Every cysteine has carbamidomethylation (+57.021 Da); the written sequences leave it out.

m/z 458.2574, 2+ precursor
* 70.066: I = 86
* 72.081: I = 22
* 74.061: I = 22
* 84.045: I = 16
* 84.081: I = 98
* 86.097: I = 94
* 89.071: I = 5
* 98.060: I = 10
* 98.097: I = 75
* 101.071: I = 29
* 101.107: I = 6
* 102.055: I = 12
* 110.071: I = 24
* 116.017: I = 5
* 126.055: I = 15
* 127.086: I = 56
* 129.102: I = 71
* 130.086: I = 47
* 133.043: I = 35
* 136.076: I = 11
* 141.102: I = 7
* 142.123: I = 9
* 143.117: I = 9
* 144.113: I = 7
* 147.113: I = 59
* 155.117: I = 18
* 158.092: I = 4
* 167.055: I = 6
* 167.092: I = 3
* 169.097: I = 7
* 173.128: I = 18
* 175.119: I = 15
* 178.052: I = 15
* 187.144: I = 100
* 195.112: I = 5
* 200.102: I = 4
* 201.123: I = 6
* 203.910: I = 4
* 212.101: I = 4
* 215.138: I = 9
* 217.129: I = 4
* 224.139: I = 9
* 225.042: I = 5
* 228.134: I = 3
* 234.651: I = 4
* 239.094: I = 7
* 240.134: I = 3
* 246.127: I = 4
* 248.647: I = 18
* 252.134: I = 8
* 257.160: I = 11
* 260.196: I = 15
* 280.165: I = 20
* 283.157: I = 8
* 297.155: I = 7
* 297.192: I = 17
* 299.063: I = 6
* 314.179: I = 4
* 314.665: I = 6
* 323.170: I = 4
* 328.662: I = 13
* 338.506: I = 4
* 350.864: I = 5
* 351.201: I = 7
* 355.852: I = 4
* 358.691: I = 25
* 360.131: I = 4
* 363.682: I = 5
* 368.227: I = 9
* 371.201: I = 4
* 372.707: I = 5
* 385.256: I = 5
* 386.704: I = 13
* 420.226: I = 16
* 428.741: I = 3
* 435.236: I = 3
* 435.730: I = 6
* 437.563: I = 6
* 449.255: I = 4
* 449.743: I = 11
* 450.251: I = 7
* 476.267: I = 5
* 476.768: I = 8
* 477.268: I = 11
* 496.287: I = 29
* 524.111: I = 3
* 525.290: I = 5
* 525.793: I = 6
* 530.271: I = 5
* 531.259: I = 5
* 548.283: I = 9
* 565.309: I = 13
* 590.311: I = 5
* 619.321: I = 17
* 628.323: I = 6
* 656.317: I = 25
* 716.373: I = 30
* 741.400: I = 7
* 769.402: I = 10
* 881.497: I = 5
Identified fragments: 147.113 [y1], 260.196 [y2], 619.321 [y5], 716.373 [y6], 358.691 [y6++], 297.192 [b3], 656.317 [b6], 328.662 [b6++], 769.402 [b7], 129.102 [y1-H2O], 130.086 [y1-NH3], 280.165 [b3-NH3], 101.107 [a1], 628.323 [a6], 449.255 [precursor-H2O++], 449.743 [precursor-NH3++], 360.131 [CAQ internal], 70.066 [immonium P], 84.045 [immonium Q-NH3], 84.081 [immonium K-NH3], 86.097 [immonium L/I], 101.071 [immonium Q], 133.043 [immonium C(cam)]
First choice: KAPCAQIK
Match confidence: tentative, 40%
Lower-ranked matches: KAPACQIK - doubtful, 15%; something else - tentative, 45%
Two adjacent residues could be the other way round.
Neutral mass: 914.500 Da

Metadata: The proteins had been digested by trypsin. Acquisition: HCD on Q Exactive.